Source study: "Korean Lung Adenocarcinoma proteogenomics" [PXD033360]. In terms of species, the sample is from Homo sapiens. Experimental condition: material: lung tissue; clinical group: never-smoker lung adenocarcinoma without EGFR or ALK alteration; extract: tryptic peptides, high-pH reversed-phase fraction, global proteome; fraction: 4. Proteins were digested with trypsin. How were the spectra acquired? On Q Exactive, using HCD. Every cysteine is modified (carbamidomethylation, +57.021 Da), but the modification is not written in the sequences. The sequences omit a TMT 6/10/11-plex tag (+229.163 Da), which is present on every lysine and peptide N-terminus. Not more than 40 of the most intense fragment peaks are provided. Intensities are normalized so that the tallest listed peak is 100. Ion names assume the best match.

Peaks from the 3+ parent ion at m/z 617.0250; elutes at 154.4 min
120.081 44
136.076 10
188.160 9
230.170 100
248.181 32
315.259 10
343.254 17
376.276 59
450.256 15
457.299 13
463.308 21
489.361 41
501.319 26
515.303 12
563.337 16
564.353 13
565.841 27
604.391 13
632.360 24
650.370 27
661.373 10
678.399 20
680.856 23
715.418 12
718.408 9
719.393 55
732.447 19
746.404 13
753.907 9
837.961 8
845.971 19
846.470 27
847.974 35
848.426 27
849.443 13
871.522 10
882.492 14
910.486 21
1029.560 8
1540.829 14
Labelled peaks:
376.276: y1
489.361: y2
604.391: y3
732.447: y4
501.319: y6 2+
565.841: y7 2+
753.907: y10 2+
343.254: b1
457.299: b2
719.393: b4
680.856: b9 2+
715.418: y4-NH3
871.522: y5-NH3
315.259: a1
120.081: imm. F
230.170: cleaved tag
Peptide call: LNFDELRQDLK
Probability correct: 99%
Could also be: none
PTMs: only the fixed ones
Molecular formula: C77[13C]8H139N19[15N]2O24
Calculated monoisotopic mass: 1848.0511 Da
Matched intensity: 53%
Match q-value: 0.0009
Protein: Polycystin-2 (PKD2, Q13563)
Residues: 736-746
Observed mass: 1848.053 Da